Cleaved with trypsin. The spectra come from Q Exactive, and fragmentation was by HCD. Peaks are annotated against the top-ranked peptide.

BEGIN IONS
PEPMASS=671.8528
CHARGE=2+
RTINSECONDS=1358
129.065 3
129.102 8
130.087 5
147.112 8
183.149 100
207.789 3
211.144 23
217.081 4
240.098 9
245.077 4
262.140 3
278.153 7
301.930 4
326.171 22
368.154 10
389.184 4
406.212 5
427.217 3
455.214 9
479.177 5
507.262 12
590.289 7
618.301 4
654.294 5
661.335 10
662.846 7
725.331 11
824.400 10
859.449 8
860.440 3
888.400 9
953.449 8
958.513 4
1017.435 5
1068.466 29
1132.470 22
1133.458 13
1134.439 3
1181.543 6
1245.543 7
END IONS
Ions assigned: 147.112 [y1]; 262.140 [y2]; 618.301 [y5]; 859.449 [y7]; 958.513 [y8]; 129.102 [y1-H2O]; 130.087 [y1-NH3]; 240.098 [b2-NH3]; 368.154 [b3-NH3]; 662.846 [p-H2O++]
Peptide: QQQVLQNELDK - 90%
Calculated mass: 1341.6888 Da
Mass error: +1.6 ppm
Matched intensity: 16%
Bonds covered: 5 of 10